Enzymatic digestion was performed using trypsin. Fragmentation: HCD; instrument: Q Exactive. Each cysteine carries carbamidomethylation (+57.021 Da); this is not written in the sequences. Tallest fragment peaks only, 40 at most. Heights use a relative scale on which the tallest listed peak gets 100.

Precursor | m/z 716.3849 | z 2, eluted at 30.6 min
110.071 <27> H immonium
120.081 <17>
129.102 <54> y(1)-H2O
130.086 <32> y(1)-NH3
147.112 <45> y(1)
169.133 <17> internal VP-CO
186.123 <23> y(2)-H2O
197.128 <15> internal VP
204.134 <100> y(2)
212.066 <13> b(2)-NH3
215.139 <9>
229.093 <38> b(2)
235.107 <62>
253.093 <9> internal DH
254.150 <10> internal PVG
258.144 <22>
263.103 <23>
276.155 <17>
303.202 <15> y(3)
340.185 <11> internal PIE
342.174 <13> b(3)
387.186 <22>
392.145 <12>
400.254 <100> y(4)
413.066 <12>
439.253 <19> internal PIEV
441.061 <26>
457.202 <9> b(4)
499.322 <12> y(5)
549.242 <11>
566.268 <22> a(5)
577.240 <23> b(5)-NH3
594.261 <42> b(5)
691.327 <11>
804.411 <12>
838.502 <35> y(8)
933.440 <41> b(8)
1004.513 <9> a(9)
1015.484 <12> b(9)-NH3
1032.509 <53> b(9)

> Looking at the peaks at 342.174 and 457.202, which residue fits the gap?
The gap amounts to 115.028; the matching residue is aspartate (D) at residue mass 115.027.

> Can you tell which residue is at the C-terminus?
Residue: lysine (K).

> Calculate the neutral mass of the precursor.
Computed: 1430.755 Da. Method: (m/z − 1.00728) × 2.

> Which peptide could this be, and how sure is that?
NNLDHPIEVPVGK [near certain]